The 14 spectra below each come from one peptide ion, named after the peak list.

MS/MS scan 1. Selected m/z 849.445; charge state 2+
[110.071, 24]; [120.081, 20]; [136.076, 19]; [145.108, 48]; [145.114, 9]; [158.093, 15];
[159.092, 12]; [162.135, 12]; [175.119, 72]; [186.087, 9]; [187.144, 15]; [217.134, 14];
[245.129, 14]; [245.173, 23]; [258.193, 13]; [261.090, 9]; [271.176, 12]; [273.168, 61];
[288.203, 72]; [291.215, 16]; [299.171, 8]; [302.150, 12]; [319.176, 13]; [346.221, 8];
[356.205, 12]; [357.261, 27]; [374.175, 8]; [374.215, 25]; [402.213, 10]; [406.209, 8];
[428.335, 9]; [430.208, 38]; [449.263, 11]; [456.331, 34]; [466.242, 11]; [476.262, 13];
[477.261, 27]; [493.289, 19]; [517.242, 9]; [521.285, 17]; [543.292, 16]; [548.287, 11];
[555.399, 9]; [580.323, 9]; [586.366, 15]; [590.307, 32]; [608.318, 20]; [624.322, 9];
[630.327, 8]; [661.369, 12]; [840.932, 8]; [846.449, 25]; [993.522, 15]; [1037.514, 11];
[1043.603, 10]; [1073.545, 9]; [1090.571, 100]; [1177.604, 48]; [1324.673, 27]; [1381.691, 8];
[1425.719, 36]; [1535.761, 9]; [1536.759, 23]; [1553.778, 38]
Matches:
* [+144.1021]-QTFSPFGQIMEIR: very high
Matched intensity: 68%
Bonds covered: 10 of 12
Precursor neutral mass: 1696.875 Da
Peak labels:
- 120.08: immonium F
- 145.11: whole tag
- 158.09: y1-NH3+
- 175.12: y1+
- 186.09: int(GQ)
- 217.13: int(PF-CO)
- 245.13: int(PF)
- 245.17: a1+
- 261.09: int(ME)
- 271.18: y2-NH3+
- 273.17: b1+
- 288.20: y2+
- 299.17: int(GQI)
- 302.15: int(PFG)
- 346.22: a2+
- 356.21: b2-H2O+
- 374.18: int(IME)
- 374.22: b2+
- 430.21: int(PFGQ)
- 493.29: a3+
- 521.29: b3+
- 543.29: int(PFGQI)
- 548.29: y4+
- 580.32: a4+
- 590.31: b4-H2O+
- 608.32: b4+
- 661.37: y5+
- 840.93: parent-NH3++
- 846.45: y7+
- 993.52: y8+
- 1037.51: b8+
- 1073.55: y9-NH3+
- 1090.57: y9+
- 1177.60: y10+
- 1324.67: y11+
- 1425.72: y12+

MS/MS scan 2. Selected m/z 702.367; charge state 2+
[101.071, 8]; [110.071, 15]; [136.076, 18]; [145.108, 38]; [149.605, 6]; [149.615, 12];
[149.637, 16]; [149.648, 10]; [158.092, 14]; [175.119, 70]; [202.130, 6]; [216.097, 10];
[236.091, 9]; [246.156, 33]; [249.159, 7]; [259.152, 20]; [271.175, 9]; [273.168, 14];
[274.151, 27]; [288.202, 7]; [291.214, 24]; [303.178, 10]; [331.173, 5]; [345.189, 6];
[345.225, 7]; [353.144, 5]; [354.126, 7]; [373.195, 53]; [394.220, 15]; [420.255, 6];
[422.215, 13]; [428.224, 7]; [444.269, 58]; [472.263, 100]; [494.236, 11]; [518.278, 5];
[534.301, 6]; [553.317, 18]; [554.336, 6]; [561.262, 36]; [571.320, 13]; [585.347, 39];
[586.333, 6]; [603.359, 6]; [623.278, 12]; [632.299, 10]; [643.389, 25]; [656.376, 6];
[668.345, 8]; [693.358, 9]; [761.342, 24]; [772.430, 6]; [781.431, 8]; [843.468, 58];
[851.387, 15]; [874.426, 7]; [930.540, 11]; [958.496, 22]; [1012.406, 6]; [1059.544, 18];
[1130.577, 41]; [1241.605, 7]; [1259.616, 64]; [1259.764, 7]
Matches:
* [+144.1021]-EATDAELNQLR: very high
Matched intensity: 40%
Bonds covered: 9 of 10
Protein's organism: Mus musculus
Precursor neutral mass: 1402.719 Da
Peak labels:
- 101.07: immonium Q
- 145.11: whole tag
- 158.09: y1-NH3+
- 175.12: y1+
- 246.16: a1+
- 271.18: y2-NH3+
- 274.15: b1+
- 288.20: y2+
- 345.19: b2+
- 428.22: b3-H2O+
- 561.26: b4+
- 632.30: b5+
- 643.39: y5+
- 693.36: parent-H2O++
- 761.34: b6+
- 772.43: y6+
- 843.47: y7+
- 874.43: b7+
- 958.50: y8+
- 1059.54: y9+
- 1130.58: y10+

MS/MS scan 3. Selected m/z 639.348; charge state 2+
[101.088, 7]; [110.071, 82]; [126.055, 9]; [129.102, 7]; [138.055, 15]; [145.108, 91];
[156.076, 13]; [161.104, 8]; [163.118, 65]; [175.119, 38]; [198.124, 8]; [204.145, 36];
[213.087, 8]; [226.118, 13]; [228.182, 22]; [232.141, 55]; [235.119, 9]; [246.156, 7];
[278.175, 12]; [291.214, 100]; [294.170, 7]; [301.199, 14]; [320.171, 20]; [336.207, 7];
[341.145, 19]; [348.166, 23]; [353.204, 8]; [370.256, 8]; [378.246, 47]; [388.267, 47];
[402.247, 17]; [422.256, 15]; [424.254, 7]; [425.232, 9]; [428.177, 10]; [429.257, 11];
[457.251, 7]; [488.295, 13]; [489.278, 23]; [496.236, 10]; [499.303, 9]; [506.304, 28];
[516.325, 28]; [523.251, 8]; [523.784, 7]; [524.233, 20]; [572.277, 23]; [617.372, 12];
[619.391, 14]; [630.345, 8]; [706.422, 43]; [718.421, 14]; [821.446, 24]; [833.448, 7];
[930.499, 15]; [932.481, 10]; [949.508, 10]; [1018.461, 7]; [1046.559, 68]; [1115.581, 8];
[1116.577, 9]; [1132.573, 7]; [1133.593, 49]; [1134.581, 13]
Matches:
* [+144.1021]-SPQDSIQSK[+144.1021]: very high
Matched intensity: 48%
Bonds covered: 8 of 8
Protein's organism: Mus musculus
Precursor neutral mass: 1276.681 Da
Peak labels:
- 145.11: whole tag
- 204.15: a1+
- 232.14: b1+
- 291.21: y1+
- 301.20: a2+
- 341.15: int(PQD)
- 378.25: y2+
- 428.18: int(PQDS)
- 429.26: a3+
- 457.25: b3+
- 488.30: y3-H2O+
- 489.28: y3-NH3+
- 506.30: y3+
- 523.78: y8++
- 572.28: b4+
- 619.39: y4+
- 630.35: parent-H2O++
- 706.42: y5+
- 821.45: y6+
- 932.48: y7-NH3+
- 949.51: y7+
- 1046.56: y8+

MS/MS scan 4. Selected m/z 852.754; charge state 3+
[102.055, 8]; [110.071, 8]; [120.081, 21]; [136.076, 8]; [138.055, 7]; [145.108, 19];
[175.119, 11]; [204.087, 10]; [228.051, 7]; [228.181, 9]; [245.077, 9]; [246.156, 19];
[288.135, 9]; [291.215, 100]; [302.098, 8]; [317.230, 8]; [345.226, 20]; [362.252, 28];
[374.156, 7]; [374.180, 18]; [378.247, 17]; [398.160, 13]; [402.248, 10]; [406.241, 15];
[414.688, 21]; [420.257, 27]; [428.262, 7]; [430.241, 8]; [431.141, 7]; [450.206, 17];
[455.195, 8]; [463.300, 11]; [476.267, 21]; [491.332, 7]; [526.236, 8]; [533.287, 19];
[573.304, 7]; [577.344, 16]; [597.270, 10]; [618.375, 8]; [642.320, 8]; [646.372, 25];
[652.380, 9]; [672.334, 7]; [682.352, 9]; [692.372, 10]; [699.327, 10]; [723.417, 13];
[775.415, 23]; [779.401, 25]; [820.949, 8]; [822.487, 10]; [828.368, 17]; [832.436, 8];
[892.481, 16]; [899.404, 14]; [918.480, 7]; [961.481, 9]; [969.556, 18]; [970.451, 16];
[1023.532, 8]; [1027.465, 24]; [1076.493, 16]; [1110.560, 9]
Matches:
* [+144.1021]-SIMGLEGEDEGAISMLSDNTAK[+144.1021]: very high
Matched intensity: 45%
Bonds covered: 16 of 21
Protein's organism: Mus musculus
Precursor neutral mass: 2555.240 Da
Peak labels:
- 102.06: immonium E
- 145.11: whole tag
- 245.08: int(ED)
- 291.22: y1+
- 302.10: int(GED)
- 317.23: a2+
- 345.23: b2+
- 362.25: y2+
- 431.14: int(EGED)
- 463.30: y3+
- 476.27: b3+
- 533.29: b4+
- 577.34: y4+
- 618.38: a5+
- 646.37: b5+
- 692.37: y5+
- 775.42: b6+
- 779.40: y6+
- 832.44: b7+
- 892.48: y7+
- 961.48: b8+
- 1023.53: y8+
- 1110.56: y9+

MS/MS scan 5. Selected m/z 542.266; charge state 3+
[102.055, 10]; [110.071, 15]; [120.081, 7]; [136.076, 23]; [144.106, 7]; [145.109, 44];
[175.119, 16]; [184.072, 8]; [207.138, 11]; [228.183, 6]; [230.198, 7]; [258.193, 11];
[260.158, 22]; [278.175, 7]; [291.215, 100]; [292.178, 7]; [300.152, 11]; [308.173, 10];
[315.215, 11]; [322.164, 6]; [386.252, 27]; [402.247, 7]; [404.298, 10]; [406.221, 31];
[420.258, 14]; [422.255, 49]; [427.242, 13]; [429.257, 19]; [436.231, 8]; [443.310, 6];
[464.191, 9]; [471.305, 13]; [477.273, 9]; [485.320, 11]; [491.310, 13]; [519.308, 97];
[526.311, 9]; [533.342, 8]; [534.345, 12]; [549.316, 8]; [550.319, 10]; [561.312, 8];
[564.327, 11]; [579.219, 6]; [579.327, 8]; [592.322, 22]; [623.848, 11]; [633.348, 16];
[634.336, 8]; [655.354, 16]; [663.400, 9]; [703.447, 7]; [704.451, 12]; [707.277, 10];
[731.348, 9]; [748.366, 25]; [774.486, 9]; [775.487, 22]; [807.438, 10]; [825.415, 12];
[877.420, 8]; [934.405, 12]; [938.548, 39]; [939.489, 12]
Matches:
* [+144.1021]-FNLNDENDPMK[+144.1021]: very high
Matched intensity: 41%
Bonds covered: 9 of 10
Precursor neutral mass: 1623.776 Da
Peak labels:
- 102.06: immonium E
- 120.08: immonium F
- 145.11: whole tag
- 260.16: y3++
- 291.22: y1+
- 292.18: b1+
- 406.22: b2+
- 422.26: y2+
- 491.31: a3+
- 519.31: b3+
- 633.35: b4+
- 634.34: y4+
- 731.35: b5-NH3+
- 877.42: b6+

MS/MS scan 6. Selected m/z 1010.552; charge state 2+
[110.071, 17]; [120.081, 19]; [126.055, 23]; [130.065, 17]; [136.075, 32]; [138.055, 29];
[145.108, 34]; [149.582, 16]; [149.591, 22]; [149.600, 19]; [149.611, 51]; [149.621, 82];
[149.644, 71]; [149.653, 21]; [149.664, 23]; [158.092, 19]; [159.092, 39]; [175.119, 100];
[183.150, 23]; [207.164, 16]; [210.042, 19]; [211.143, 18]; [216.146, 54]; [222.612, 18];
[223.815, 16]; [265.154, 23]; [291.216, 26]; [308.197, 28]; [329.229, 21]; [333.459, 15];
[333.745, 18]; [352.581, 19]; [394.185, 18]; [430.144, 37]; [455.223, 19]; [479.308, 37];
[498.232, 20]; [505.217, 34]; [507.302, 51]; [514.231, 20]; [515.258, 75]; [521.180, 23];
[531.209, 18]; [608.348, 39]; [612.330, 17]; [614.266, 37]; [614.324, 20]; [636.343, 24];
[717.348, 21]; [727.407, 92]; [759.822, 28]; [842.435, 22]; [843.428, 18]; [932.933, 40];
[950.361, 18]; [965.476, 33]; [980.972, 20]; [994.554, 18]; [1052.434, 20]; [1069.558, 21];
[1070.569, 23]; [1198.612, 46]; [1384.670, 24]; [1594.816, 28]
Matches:
* [+144.1021]-ALPPLWENLDLVPAGDR: very high
Matched intensity: 35%
Bonds covered: 11 of 16
Protein's organism: Mus musculus
Precursor neutral mass: 2019.089 Da
Peak labels:
- 145.11: whole tag
- 158.09: y1-NH3+
- 159.09: immonium W
- 175.12: y1+
- 216.15: b1+
- 308.20: int(LPP)
- 329.23: b2+
- 498.23: y5-NH3+
- 515.26: y5+
- 614.32: y6+
- 727.41: y7+
- 842.44: y8+
- 1069.56: y10+
- 1070.57: y10+ iso1
- 1198.61: y11+
- 1384.67: y12+
- 1594.82: y14+

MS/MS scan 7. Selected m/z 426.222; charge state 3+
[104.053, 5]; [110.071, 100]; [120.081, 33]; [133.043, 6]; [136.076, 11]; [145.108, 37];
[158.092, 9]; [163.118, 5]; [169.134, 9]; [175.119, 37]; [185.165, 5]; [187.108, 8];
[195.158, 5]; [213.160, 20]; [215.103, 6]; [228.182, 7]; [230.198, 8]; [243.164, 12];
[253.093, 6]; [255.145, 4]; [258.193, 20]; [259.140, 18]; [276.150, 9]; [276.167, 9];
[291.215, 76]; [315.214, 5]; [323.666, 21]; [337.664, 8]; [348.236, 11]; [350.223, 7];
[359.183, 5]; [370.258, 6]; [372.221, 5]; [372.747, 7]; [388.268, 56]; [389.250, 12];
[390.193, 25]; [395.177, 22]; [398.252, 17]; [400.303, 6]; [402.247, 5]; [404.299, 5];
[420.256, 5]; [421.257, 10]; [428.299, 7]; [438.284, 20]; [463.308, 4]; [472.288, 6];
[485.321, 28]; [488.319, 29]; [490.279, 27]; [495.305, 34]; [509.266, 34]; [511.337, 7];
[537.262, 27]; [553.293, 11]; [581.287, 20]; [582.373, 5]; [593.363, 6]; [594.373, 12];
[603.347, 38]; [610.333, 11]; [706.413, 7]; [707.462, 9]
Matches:
* [+144.1021]-MNFHDVITR: very high
Matched intensity: 48%
Bonds covered: 8 of 8
Protein's organism: Mus musculus
Precursor neutral mass: 1275.644 Da
Peak labels:
- 104.05: immonium M
- 110.07: immonium H
- 120.08: immonium F
- 145.11: whole tag
- 158.09: y1-NH3+
- 175.12: y1+
- 185.17: int(VI-CO)
- 187.11: int(DV-CO)
- 213.16: int(VI)
- 215.10: int(DV)
- 253.09: int(HD)
- 259.14: y2-NH3+
- 276.15: b1+
- 276.17: y2+
- 337.66: b4++
- 372.22: y3-NH3+
- 389.25: y3+
- 390.19: b2+
- 395.18: b5++
- 488.32: y4+
- 509.27: a3+
- 537.26: b3+
- 603.35: y5+

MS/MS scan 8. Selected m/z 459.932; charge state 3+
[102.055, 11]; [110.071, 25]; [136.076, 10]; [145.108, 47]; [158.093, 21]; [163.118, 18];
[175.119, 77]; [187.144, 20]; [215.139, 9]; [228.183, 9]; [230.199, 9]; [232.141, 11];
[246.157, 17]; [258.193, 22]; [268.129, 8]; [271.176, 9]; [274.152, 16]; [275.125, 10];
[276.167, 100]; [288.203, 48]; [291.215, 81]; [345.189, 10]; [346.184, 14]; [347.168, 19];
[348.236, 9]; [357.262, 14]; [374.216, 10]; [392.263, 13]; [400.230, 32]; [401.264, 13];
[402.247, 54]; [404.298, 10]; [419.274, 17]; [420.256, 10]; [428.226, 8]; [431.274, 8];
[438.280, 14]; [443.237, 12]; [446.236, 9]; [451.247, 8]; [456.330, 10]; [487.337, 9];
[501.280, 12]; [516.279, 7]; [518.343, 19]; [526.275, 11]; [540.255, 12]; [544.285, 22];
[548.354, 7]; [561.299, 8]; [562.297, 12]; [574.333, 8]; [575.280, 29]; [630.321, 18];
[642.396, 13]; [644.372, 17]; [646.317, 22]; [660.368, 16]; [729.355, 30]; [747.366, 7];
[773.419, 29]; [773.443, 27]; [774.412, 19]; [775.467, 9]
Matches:
* [+144.1021]-AETEATLVQK[+144.1021]: very high
Matched intensity: 29%
Bonds covered: 8 of 9
Protein's organism: Mus musculus
Precursor neutral mass: 1376.774 Da
Peak labels:
- 102.06: immonium E
- 145.11: whole tag
- 291.22: y1+
- 345.19: b2+
- 401.26: y2-H2O+
- 402.25: y2-NH3+
- 419.27: y2+
- 428.23: b3-H2O+
- 446.24: b3+
- 518.34: y3+
- 575.28: b4+
- 646.32: b5+
- 729.36: b6-H2O+
- 747.37: b6+

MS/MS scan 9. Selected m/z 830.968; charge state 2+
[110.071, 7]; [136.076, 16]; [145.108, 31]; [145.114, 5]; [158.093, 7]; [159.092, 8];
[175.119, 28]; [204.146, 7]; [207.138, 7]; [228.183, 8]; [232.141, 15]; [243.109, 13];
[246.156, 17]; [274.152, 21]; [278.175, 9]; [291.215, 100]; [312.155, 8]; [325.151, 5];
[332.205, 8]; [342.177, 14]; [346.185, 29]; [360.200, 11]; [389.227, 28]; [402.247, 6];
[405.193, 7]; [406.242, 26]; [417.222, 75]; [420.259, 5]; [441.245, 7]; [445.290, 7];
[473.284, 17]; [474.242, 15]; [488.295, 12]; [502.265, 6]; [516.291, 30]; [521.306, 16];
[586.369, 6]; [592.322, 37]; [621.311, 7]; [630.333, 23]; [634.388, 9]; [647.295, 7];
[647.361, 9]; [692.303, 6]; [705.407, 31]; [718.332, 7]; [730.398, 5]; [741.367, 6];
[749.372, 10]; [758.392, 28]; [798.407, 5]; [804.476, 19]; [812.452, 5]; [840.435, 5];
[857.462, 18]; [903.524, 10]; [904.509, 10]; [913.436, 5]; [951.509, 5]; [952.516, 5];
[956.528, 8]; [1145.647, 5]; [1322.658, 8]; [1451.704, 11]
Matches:
* [+144.1021]-SNAVNQVVLWDK[+144.1021]: very high
Matched intensity: 62%
Bonds covered: 11 of 11
Protein's organism: Mus musculus
Precursor neutral mass: 1659.921 Da
Peak labels:
- 145.11: whole tag
- 159.09: immonium W
- 204.15: a1+
- 232.14: b1+
- 243.11: int(NQ)
- 291.22: y1+
- 342.18: int(VNQ)
- 346.19: b2+
- 389.23: a3+
- 406.24: y2+
- 417.22: b3+
- 441.25: int(VNQV)
- 488.30: a4+
- 516.29: b4+
- 592.32: y3+
- 630.33: b5+
- 705.41: y4+
- 730.40: a6+
- 741.37: b6-NH3+
- 758.39: b6+
- 804.48: y5+
- 840.44: b7-NH3+
- 857.46: b7+
- 956.53: b8+
- 1145.65: y8+

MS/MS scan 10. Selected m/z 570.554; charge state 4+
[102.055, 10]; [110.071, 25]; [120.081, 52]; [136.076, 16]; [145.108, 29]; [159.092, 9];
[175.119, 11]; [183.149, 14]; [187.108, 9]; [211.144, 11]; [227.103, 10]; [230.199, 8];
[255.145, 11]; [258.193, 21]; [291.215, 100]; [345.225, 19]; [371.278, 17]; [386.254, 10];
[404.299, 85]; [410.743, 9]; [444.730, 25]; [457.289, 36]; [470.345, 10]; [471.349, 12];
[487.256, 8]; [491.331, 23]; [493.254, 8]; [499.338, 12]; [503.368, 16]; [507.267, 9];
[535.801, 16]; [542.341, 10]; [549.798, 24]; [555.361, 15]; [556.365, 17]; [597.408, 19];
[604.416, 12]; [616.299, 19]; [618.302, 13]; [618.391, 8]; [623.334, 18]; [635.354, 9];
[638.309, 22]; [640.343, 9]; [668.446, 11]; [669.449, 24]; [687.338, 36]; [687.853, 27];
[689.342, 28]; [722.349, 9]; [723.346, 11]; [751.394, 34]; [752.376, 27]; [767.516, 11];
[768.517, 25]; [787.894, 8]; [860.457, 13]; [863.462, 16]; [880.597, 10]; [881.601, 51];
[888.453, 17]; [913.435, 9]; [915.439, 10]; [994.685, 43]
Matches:
* [+144.1021]-FSQMLHPIFEEASDVIK[+144.1021]: very high
Matched intensity: 49%
Bonds covered: 14 of 16
Protein's organism: Mus musculus
Precursor neutral mass: 2278.187 Da
Peak labels:
- 102.06: immonium E
- 110.07: immonium H
- 120.08: immonium F
- 145.11: whole tag
- 291.22: y1+
- 404.30: y2+
- 444.73: b6++
- 487.26: int(PIFE)
- 493.25: b7++
- 503.37: y3+
- 507.27: b3+
- 549.80: b8++
- 616.30: int(PIFEE)
- 618.39: y4+
- 623.33: b9++
- 638.31: b4+
- 687.34: int(PIFEEA)
- 687.85: b10++
- 751.39: b5+
- 752.38: b11++
- 787.89: b12++
- 860.46: a6+
- 888.45: b6+

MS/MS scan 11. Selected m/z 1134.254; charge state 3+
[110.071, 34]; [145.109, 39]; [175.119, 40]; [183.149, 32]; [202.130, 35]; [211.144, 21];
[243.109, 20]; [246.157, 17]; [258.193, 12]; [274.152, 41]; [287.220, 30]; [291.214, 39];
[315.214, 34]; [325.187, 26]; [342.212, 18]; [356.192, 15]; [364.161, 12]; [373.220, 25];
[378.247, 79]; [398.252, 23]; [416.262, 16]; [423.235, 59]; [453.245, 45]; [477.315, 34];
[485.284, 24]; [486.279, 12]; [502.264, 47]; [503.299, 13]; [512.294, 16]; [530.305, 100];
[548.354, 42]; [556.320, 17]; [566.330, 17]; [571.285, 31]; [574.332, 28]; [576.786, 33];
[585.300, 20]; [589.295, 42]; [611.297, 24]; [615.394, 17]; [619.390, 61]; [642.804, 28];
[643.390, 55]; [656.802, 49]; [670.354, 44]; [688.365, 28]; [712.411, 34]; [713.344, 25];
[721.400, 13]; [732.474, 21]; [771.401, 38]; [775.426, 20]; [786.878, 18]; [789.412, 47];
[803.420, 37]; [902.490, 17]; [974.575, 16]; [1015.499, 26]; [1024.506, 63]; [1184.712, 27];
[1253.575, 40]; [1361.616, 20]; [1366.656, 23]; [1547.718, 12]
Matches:
* [+144.1021]-EVESVTPEHC[+57.0215]IFASNTSALPINQIAAVSK[+144.1021]: very high
Matched intensity: 55%
Bonds covered: 19 of 28
Protein's organism: Mus musculus
Precursor neutral mass: 3399.740 Da
Peak labels:
- 110.07: immonium H
- 145.11: whole tag
- 183.15: int(LP-CO)
- 211.14: int(LP)
- 243.11: int(NQ)
- 246.16: a1+
- 274.15: b1+
- 291.21: y1+
- 325.19: int(PIN)
- 356.19: int(INQ)
- 364.16: int(PEH)
- 373.22: b2+
- 378.25: y2+
- 453.25: int(PINQ)
- 477.32: y3+
- 502.26: b3+
- 548.35: y4+
- 566.33: int(PINQI)
- 571.29: b4-H2O+
- 576.79: b9++
- 589.30: b4+
- 619.39: y5+
- 656.80: b10++
- 670.35: b5-H2O+
- 688.37: b5+
- 713.34: b11++
- 732.47: y6+
- 771.40: b6-H2O+
- 786.88: b12++
- 789.41: b6+
- 974.58: y8+
- 1015.50: b8+
- 1184.71: y10+

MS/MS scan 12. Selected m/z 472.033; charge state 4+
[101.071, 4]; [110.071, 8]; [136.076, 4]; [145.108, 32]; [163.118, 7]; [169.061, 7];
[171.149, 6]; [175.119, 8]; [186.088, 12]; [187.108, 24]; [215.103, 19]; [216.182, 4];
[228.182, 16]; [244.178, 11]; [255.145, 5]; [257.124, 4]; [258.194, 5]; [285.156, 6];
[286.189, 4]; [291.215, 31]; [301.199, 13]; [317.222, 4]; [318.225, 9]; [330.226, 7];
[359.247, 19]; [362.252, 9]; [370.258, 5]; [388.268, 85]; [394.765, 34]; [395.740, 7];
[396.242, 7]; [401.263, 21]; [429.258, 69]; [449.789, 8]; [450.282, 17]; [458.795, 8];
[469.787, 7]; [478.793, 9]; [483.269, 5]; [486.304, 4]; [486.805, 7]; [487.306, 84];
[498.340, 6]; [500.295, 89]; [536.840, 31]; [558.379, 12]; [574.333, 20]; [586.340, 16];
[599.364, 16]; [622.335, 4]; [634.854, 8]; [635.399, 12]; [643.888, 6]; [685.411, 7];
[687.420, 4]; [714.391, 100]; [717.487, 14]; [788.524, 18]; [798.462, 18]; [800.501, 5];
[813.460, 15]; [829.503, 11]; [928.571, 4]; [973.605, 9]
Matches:
* [+144.1021]-VGQAVDVVGQAGK[+144.1021]PK[+144.1021]: high
Matched intensity: 76%
Bonds covered: 13 of 14
Protein's organism: Mus musculus
Precursor neutral mass: 1884.103 Da
Peak labels:
- 101.07: immonium Q
- 145.11: whole tag
- 186.09: int(GQ)
- 187.11: int(VD-CO)
- 215.10: int(VD)
- 216.18: a1+
- 244.18: b1+
- 257.12: int(GQA)
- 285.16: int(VGQ)
- 291.22: y1+
- 301.20: b2+
- 330.23: int(GK[+144.1021])
- 359.25: y4++
- 370.26: y2-H2O+
- 388.27: y2+
- 394.77: y5++
- 401.26: a3+
- 429.26: b3+
- 450.28: y6-NH3++
- 458.80: y6++
- 478.79: y7-NH3++
- 483.27: b4-NH3+
- 487.31: y7++
- 500.30: b4+
- 536.84: y8++
- 599.36: b5+
- 643.89: y10++
- 714.39: b6+
- 717.49: y4+
- 788.52: y5+
- 813.46: b7+
- 973.61: y7+

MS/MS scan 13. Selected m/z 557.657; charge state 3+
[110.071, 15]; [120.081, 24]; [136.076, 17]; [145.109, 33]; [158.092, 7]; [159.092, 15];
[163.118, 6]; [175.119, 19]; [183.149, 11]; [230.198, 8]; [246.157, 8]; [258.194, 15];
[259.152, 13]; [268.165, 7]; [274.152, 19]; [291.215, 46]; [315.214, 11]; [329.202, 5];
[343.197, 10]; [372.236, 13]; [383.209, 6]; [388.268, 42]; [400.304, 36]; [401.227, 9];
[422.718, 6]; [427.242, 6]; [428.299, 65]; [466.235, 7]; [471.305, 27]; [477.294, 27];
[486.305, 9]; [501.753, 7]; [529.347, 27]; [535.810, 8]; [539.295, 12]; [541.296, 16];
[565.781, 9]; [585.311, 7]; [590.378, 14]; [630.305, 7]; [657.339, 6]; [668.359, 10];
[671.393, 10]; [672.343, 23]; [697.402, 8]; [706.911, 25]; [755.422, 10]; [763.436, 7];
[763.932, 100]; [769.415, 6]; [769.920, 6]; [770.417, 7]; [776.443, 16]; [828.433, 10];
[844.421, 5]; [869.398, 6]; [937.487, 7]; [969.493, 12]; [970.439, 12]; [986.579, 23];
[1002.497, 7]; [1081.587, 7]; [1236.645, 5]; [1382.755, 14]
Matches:
* [+144.1021]-NAAQRPLGELWK[+144.1021]: very high
Matched intensity: 29%
Bonds covered: 8 of 11
Protein's organism: Mus musculus
Precursor neutral mass: 1669.949 Da
Peak labels:
- 145.11: whole tag
- 159.09: immonium W
- 259.15: b1+
- 268.17: int(PLG)
- 291.22: y1+
- 343.20: b5++
- 401.23: b3+
- 427.24: int(AAQR)
- 477.29: y2+
- 541.30: b9++
- 590.38: y3+
- 668.36: b5-NH3+
- 671.39: y10++
- 706.91: y11++
- 776.44: y5+
- 986.58: y7+
- 1081.59: b9+

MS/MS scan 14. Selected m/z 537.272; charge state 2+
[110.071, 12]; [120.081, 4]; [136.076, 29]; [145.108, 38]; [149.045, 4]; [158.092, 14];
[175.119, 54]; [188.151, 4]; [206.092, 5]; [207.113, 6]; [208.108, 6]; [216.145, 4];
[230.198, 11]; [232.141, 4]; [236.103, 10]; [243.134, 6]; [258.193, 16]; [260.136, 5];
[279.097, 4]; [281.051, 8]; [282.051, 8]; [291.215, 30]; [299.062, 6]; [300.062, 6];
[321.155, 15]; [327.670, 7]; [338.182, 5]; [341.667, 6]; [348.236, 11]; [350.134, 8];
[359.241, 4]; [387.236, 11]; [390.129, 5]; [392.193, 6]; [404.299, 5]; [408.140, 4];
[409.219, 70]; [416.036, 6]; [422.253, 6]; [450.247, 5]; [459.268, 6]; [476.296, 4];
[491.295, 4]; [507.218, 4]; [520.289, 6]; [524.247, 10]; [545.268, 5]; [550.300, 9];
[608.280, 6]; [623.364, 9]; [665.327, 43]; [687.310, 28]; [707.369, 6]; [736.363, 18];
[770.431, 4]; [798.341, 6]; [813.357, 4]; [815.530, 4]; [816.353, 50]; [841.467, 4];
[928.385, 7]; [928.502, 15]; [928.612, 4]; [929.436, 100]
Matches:
* [+144.1021]-LEYDAYR: very high
Matched intensity: 56%
Bonds covered: 6 of 6
Protein's organism: Mus musculus
Precursor neutral mass: 1072.529 Da
Peak labels:
- 136.08: immonium Y
- 145.11: whole tag
- 158.09: y1-NH3+
- 175.12: y1+
- 230.20: a1+
- 258.19: b1+
- 279.10: int(YD)
- 321.16: y2-NH3+
- 338.18: y2+
- 350.13: int(YDA)
- 359.24: a2+
- 387.24: b2+
- 390.13: int(EYD-H2O)
- 392.19: y3-NH3+
- 408.14: int(EYD)
- 409.22: y3+
- 507.22: y4-NH3+
- 524.25: y4+
- 550.30: b3+
- 665.33: b4+
- 687.31: y5+
- 736.36: b5+
- 798.34: y6-H2O+
- 816.35: y6+

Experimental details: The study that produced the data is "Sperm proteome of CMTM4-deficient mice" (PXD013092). The sample analysed here came from Mus musculus. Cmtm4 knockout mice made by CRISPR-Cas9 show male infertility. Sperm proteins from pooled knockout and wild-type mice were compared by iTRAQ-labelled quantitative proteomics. The sample: material: sperm; itraq mix: Cmtm4 knockout and wild type. The proteins underwent trypsin digestion. MS/MS acquired on Q Exactive.